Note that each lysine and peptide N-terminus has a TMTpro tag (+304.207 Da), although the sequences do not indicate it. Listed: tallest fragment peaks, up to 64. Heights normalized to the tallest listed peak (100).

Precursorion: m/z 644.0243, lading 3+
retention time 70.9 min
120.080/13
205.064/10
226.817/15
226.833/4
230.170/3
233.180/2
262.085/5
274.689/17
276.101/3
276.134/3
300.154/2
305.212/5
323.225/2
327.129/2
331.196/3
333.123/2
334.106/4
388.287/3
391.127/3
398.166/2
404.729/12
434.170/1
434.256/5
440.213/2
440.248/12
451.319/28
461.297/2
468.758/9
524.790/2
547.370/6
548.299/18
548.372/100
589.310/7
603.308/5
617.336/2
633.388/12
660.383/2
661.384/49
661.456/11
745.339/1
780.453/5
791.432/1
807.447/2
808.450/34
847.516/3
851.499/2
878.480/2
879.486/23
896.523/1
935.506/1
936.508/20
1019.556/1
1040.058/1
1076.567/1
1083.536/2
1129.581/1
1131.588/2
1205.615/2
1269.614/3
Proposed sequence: ENIFAGM[+15.9949]GELPK
Certainty: 99%
Modified residues: oxidation on M7; Molecular formula: C74[13C]14H142N16[15N]4O25S; Calculated monoisotopic mass: 1929.0527 Da; Share of listed intensity explained: 77%; Source protein: Energy-dependent translational throttle protein EttA (ettA, Q6MNC7); Position in protein: 89-100; Taxon: Bdellovibrio bacteriovorus; Observed mass: 1929.051 Da; Order taken from the database: G8-E9
Labelled peaks: 451.319 -> y1+, 548.372 -> y2+, 274.689 -> y2++, 661.456 -> y3+, 847.516 -> y5+, 434.256 -> b1+, 548.299 -> b2+, 661.384 -> b3+, 808.450 -> b4+, 879.486 -> b5+, 936.508 -> b6+, 1083.536 -> b7+, 1269.614 -> b9+, 791.432 -> b4-NH3+, 1076.567 -> b8-CH4SO+, 1205.615 -> b9-CH4SO+, 633.388 -> a3+, 780.453 -> a4+, 851.499 -> a5+, 205.064 -> GM[+15.9949] internal, 262.085 -> GM[+15.9949]G internal, 276.101 -> AGM[+15.9949] internal, 276.134 -> FAG internal, 300.154 -> GEL internal, 333.123 -> AGM[+15.9949]G internal, 334.106 -> M[+15.9949]GE internal, 391.127 -> GM[+15.9949]GE internal, 120.080 -> imm(F), 305.212 -> whole tag

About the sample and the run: Sample species: Bdellovibrio bacteriovorus HD100. Experimental condition: strain: HD100 and K-12 MG1655; material: cell pellet; genotype: wild type; medium: Ca/HEPES buffer. Protein digestion was performed with trypsin. The instrument used was Orbitrap Fusion Lumos.